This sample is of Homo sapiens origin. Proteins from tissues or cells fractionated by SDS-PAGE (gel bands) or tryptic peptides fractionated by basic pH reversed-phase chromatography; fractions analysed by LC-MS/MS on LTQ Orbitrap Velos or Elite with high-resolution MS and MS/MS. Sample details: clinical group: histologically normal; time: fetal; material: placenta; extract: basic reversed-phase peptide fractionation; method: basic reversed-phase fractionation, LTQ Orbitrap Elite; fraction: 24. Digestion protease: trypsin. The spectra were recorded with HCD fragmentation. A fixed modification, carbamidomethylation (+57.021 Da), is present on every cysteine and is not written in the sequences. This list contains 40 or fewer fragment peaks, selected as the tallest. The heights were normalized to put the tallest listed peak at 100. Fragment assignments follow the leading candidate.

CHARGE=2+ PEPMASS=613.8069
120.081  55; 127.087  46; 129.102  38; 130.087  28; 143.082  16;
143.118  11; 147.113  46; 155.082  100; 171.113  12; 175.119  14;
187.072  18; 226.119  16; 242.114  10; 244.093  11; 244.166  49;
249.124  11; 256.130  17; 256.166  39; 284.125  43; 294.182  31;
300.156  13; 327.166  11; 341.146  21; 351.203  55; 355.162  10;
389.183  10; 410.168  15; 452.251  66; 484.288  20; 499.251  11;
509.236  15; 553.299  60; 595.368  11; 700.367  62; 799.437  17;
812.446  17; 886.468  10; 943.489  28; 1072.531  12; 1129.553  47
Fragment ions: b2 (155.082), y4 (452.251), y6 (700.367), y5 (553.299), imm F (120.081), y3 (351.203), y11 (1129.553), a2 (127.087), y1 (147.113), b3 (284.125), y1-H2O (129.102), y2 (294.182), y9 (943.489), y1-NH3 (130.087), b4 (341.146), internal-GE (187.072), a3 (256.130), y7 (799.437), b5-H2O (410.168), b6-H2O (509.236), y10 (1072.531), internal-GEG (244.093), internal-FT (249.124), y8 (886.468)
Proposed peptide: PGEGSVFTTGFK, probability 99%
Modified residues: none | Formula: C56H83N13O18 | Monoisotopic mass: 1225.5979 Da | Mass error: +1.1 ppm | Source protein: Steryl-sulfatase (STS, P08842) | Residues: 172-183 | Taxon: Homo sapiens